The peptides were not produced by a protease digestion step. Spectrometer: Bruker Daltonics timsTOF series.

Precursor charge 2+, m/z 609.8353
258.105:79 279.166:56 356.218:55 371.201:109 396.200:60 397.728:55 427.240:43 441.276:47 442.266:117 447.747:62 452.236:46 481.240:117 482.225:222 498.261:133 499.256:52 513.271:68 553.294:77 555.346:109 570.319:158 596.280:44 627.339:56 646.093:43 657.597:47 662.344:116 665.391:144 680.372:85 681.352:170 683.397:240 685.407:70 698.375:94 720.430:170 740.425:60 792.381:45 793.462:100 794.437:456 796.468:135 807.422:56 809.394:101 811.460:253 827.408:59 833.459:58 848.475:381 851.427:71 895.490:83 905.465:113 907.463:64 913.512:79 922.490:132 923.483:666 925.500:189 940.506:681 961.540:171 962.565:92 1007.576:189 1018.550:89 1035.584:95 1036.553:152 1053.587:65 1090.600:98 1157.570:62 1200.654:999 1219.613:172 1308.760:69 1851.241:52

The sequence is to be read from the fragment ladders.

The neutral mass calculated from the precursor m/z 609.8353 and charge 2+ is 1217.656 Da.

y series, read from the C-terminus, starting from water plus a proton (19.018):
y2 279.166: +260.148 = perhaps F + L/I (order unknown)
y? 720.430: +441.264 = a gap (residues unknown)
y? 848.475: +128.045 = Q
y? 961.540: +113.065 = L/I
y? 1090.600: +129.060 = E
Last y ion to whole peptide (MH+): 128.06 = Q

b series, N-terminal end first, starting from the mass of a proton (1.007):
b2 258.105: +257.098 = perhaps A + W, or E + Q (order unknown)
b4 499.256: +241.151 = perhaps L/I + Q (order unknown)
b5 627.339: +128.083 = K
b6 698.375: +71.036 = A
b7 811.460: +113.085 = L/I
b8 940.506: +129.046 = E
b9 1053.587: +113.081 = L/I
Final b -> MH+ less water: 147.07 = F

Answer: the peptide is QEIQKAIELF, with calculated mass 1217.666 Da. The mass differences alone cannot distinguish L from I.

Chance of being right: 99%
Explained peaks: {"b8": 940.506, "b8-NH3": 923.483, "b7-NH3": 794.437, "y7": 848.475, "b7": 811.460, "b4-NH3": 482.225, "y8": 961.540, "b6-NH3": 681.352, "y6": 720.430, "b9-NH3": 1036.553, "b8-H2O": 922.490, "b4-H2O": 481.240, "int. KAIE": 442.266, "b7-H2O": 793.462, "y9": 1090.600, "b9-H2O": 1035.584, "b6": 698.375, "b6-H2O": 680.372, "b2": 258.105, "b9": 1053.587, "b5": 627.339, "y2": 279.166, "int. IEL": 356.218, "b7-NH3++": 397.728, "b4": 499.256, "int. IQKA": 441.276}